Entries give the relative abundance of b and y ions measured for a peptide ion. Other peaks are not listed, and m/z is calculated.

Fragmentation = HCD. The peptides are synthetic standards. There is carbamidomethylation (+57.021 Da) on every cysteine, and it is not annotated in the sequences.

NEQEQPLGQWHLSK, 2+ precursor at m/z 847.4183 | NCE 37
147.1128 14 y1
234.1448 22 y2
244.0928 53 b2
347.2289 16 y3
372.1514 56 b3
484.2878 48 y4
501.1940 26 b4
533.2957 10 y9²⁺
629.2526 4 b5
670.3671 21 y5
798.4257 5 y6
855.4471 42 y7
968.5312 11 y8
1065.5840 100 y9
1322.6852 4 y11

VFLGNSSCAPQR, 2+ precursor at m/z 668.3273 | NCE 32
175.1190 28 y1
247.1441 100 b2
303.1775 6 y2
360.2282 8 b3
400.2303 38 y3
417.2496 3 b4
460.2061 6 y8²⁺
471.2674 16 y4
531.2925 3 b5
545.2589 27 y10²⁺
618.3246 4 b6
618.7932 8 y11²⁺
631.2980 20 y5
705.3566 4 b7
718.3301 30 y6
805.3621 73 y7
919.4050 22 y8
976.4265 75 y9
1089.5106 42 y10

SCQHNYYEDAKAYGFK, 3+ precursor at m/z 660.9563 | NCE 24
147.1128 29 y1
248.0699 42 b2
294.1812 7 y2
351.2027 13 y3
357.2027 15 y6²⁺
376.1285 10 b3
392.7213 100 y7²⁺
395.6505 12 b6²⁺
450.2347 37 y8²⁺
477.1822 12 b7²⁺
513.1874 15 b4
514.2660 12 y4
514.7560 13 y9²⁺
541.7034 12 b8²⁺
585.3031 50 y5
596.2877 11 y10²⁺
599.2169 26 b9²⁺
627.2303 10 b5
634.7355 8 b10²⁺
677.8193 13 y11²⁺
713.3981 25 y6
734.3015 21 b12²⁺
734.8408 39 y12²⁺
784.4352 19 y7
790.2937 38 b6
803.3702 75 y13²⁺
815.8332 9 b13²⁺
844.3439 8 b14²⁺
867.3995 48 y14²⁺
899.4622 33 y8
917.8781 21 b15²⁺
953.3571 12 b7
1028.5048 29 y9
1082.3997 18 b8
1191.5681 8 y10
1197.4265 37 b9
1268.4636 17 b10

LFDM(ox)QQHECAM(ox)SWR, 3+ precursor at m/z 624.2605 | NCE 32
175.1190 15 y1
261.1598 22 b2
361.1983 6 y2
376.1867 8 b3
448.2303 15 y3
523.2221 4 b4
523.2240 4 b8²⁺
546.7211 13 y8²⁺
595.2657 8 y4
610.7504 6 y9²⁺
651.2807 1 b5
674.7797 9 y10²⁺
748.2974 25 y11²⁺
805.8109 100 y12²⁺
826.3334 23 y6
879.3451 46 y13²⁺
955.3760 25 y7
1092.4349 20 y8
1220.4935 8 y9

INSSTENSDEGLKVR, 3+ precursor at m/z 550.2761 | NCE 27
175.1190 3 y1
228.1343 25 b2
274.1874 3 y2
286.6976 1 y5²⁺
315.1663 5 b3
351.2189 4 y6²⁺
402.2823 3 y3
408.7323 1 y7²⁺
452.2484 2 y8²⁺
509.2698 8 y9²⁺
515.3664 1 y4
572.3879 5 y5
573.7911 12 y10²⁺
624.3149 33 y11²⁺
667.8309 26 y12²⁺
701.4304 6 y6
711.3470 100 y13²⁺
768.3685 56 y14²⁺
816.4574 3 y7
903.4894 5 y8
948.3905 1 b9
1017.5323 6 y9
1146.5750 2 y10
1247.6227 2 y11
1334.6547 1 y12

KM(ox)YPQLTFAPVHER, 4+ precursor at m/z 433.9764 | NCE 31
175.1190 12 y1
268.6305 3 b4²⁺
270.6481 2 y4²⁺
276.1376 6 b2
285.8206 1 y7³⁺
304.1616 8 y2
319.1745 75 y5²⁺
319.5031 2 y8³⁺
332.6598 6 b5²⁺
354.6930 34 y6²⁺
357.1978 3 y9³⁺
428.2272 13 y7²⁺
432.2349 2 y11³⁺
439.2010 46 b3
439.7257 1 b7²⁺
441.2205 36 y3
477.2481 1 b12³⁺
478.7511 11 y8²⁺
535.2931 3 y9²⁺
536.2537 8 b4
540.2889 16 y4
599.3224 1 y10²⁺
637.3416 100 y5
664.3123 25 b5
708.3787 38 y6
777.3964 3 b6
855.4471 11 y7
956.4948 3 y8

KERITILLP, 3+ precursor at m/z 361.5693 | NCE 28
116.0706 100 y1
314.6925 4 b5²⁺
371.2345 27 b6²⁺
427.7766 21 b7²⁺
484.3186 2 b8²⁺
527.3300 2 b4
628.3777 5 b5
741.4617 33 b6
854.5458 39 b7

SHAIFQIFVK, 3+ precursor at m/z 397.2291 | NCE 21
147.1128 25 y1
197.1284 9 y3²⁺
225.0982 10 b2
246.1812 22 y2
253.6705 8 y4²⁺
278.6476 6 b5²⁺
296.1353 36 b3
317.6998 2 y5²⁺
342.6768 21 b6²⁺
391.2340 3 y6²⁺
393.2496 72 y3
399.2189 2 b7²⁺
409.2194 100 b4
506.3337 83 y4
556.2878 50 b5
634.3923 21 y5
684.3464 43 b6
781.4607 2 y6
797.4304 5 b7
944.4988 2 b8

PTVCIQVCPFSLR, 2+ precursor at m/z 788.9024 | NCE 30
175.1190 11 y1
199.1077 27 b2
288.2030 4 y2
298.1761 15 b3
375.2350 6 y3
458.2068 32 b4
522.3035 2 y4
560.3026 1 y9²⁺
571.2908 12 b5
619.3562 40 y5
640.3179 5 y10²⁺
689.8521 1 y11²⁺
699.3494 14 b6
779.3868 68 y6
798.4178 8 b7
878.4553 54 y7
958.4485 4 b8
1006.5139 100 y8
1119.5979 51 y9
1279.6285 66 y10
1378.6970 28 y11
1479.7446 8 y12

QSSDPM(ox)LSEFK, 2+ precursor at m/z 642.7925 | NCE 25
147.1128 8 y1
216.0979 18 b2
294.1812 24 y2
418.1569 6 b4
423.2238 6 y3
434.2177 84 y7²⁺
491.7311 10 y8²⁺
510.2558 31 y4
623.3399 16 y5
770.3753 8 y6
867.4280 100 y7
982.4550 11 y8
1069.4871 30 y9
1156.5190 10 y10

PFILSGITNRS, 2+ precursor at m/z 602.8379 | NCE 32
106.0499 2 y1
245.1284 100 b2
262.1510 2 y2
358.2125 48 b3
376.1939 1 y3
424.2352 1 y8²⁺
471.2966 8 b4
477.2416 8 y4
558.3286 3 b5
590.3256 5 y5
647.3471 51 y6
734.3792 96 y7
847.4632 85 y8
943.5247 2 b9
960.5472 65 y9
1107.6157 21 y10

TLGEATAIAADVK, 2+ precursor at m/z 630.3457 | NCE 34
147.1128 15 y1
215.1390 89 b2
246.1812 39 y2
272.1605 36 b3
361.2082 20 y3
401.2031 9 b4
432.2453 26 y4
472.2402 4 b5
503.2824 48 y5
523.2798 1 y11²⁺
573.2878 1 b6
579.8219 1 y12²⁺
616.3665 27 y6
644.3250 1 b7
687.4036 28 y7
788.4512 36 y8
859.4883 39 y9
988.5309 10 y10
1045.5524 100 y11
1158.6365 1 y12

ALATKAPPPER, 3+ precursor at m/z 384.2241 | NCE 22
175.1190 3 y1
185.1284 28 b2
243.1577 1 b5²⁺
249.6372 2 y4²⁺
256.1656 2 b3
278.6763 1 b6²⁺
298.1635 13 y5²⁺
304.1616 1 y2
327.2027 7 b7²⁺
333.6821 1 y6²⁺
357.2133 1 b4
375.7291 1 b8²⁺
397.7296 12 y7²⁺
401.2143 34 y3
448.2534 11 y8²⁺
483.7720 100 y9²⁺
485.3082 2 b5
498.2671 22 y4
540.3140 11 y10²⁺
556.3453 8 b6
595.3198 65 y5
653.3981 5 b7
666.3569 21 y6
794.4519 2 y7